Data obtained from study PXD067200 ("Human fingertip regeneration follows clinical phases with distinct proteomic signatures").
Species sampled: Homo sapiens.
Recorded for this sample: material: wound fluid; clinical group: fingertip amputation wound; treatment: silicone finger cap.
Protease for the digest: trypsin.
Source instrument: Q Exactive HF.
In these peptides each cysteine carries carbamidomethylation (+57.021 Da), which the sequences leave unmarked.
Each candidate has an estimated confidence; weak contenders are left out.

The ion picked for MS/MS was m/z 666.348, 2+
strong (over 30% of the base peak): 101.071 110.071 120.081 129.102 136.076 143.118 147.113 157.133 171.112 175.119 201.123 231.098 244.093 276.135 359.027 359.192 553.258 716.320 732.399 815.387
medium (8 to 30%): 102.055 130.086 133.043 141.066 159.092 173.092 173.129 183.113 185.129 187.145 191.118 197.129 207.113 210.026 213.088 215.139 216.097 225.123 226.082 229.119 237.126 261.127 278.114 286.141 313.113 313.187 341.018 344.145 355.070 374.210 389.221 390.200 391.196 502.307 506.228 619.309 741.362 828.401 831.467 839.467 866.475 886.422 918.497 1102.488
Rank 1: AVDQSVLLM(+15.99)KPD, 99%
Modified residues: oxidation on M9
Cleavages seen: 9 of 11
Residues whose order the peaks leave open: A1-V2, P11-D12
Peak assignments: 231.098 = y2, 359.192 = y3, 506.228 = y4, 619.309 = y5, 732.399 = y6, 831.467 = y7, 918.497 = y8, 171.112 = b2, 286.141 = b3, 213.088 = y2-H2O, 143.118 = a2, 374.210 = int LLM(+15.99), 389.221 = int LM(+15.99)K, 502.307 = int LLM(+15.99)K, 101.071 = Q immonium